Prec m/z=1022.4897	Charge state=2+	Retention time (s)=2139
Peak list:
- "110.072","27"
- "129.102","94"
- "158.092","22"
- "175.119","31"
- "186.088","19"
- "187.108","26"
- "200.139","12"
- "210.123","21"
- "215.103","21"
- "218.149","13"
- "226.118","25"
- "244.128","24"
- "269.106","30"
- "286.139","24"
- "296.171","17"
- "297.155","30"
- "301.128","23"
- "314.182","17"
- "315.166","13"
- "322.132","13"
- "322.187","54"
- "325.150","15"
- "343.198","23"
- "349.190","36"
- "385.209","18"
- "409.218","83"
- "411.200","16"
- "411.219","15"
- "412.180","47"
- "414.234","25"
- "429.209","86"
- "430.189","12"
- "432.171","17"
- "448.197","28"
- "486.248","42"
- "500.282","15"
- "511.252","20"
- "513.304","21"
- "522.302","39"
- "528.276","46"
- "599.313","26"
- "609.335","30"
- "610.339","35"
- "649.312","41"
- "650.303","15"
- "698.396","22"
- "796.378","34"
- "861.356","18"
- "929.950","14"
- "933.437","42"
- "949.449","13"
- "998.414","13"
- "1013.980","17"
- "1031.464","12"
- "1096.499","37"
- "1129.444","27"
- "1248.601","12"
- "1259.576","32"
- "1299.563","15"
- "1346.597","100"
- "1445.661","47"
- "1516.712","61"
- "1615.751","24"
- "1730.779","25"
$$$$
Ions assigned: y2 at 218.15, y3 at 349.19, y4 at 486.25, y5 at 649.31, y6 at 796.38, y7 at 933.44, y8 at 1096.50, y9 at 1259.58, y10 at 1346.60, y11 at 1445.66, y12 at 1516.71, y14 at 1730.78, y15^2 at 929.95, b2 at 186.09, b3 at 314.18, b4 at 429.21, b5 at 528.28, b6 at 599.31, b11 at 1248.60, y1-H2O at 129.10, y2-H2O at 200.14, b3-H2O at 296.17, b3-NH3 at 297.16, b4-H2O at 411.20, b4-NH3 at 412.18, b5-NH3 at 511.25, a2 at 158.09, a5 at 500.28, precursor-NH3^2 at 1013.98, int(VS) at 187.11, int(DV) at 215.10, int(KD) at 244.13, int(HM) at 269.11, int(DVA) at 286.14, int(YH) at 301.13, int(AKD) at 315.17, int(KDV) at 343.20, int(DVAV) at 385.21, int(AKDV) at 414.23, int(YHM) at 432.17, int(YHF) at 448.20, imm H at 110.07
Candidates, best first:
1. NAKDVAVSYYHFYHMAK (confidence 99%)
Calculated monoisotopic mass: 2042.9673 Da
Precursor mass error: -1.2 ppm
Matched intensity: 70%
Bond coverage: 14 of 16
Order not shown by the fragments: N1-A2, A16-K17

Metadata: Sample species: Homo sapiens. Digestion: trypsin. Note that fragmentation was by HCD.